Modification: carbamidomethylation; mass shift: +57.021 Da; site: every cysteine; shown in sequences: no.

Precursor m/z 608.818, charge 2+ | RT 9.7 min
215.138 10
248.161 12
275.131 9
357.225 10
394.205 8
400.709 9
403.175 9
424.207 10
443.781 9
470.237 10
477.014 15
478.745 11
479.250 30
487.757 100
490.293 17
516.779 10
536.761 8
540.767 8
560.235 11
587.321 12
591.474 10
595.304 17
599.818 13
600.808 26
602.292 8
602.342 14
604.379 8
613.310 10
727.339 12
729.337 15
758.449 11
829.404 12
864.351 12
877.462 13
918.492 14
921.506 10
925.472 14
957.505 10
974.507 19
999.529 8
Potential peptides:
1) ELPNCLKNTK | 0.90
Theoretical neutral mass: 1215.6282 Da; Bond coverage: 4 of 9; Protein: Protein S100 (JEQ12_000892, A0A836D6Y9); Position in protein: 40-49; Residues the ladder does not order: E1-L2, N4-L6, K7-N8, T9-K10
Fragment assignments: a2 at 215.138, y2 at 248.161, y8-H2O(2+) at 478.745, y8-NH3(2+) at 479.250, y8(2+) at 487.757, y4 at 490.293, parent-H2O(2+) at 599.818, int PNCLK at 613.310, b6 at 727.339, y7 at 877.462, y8 at 974.507

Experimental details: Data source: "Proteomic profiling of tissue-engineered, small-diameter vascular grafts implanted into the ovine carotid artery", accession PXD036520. The sample derives from Ovis aries. Protease for the digest: trypsin. Measurements were performed with timsTOF Pro as the instrument.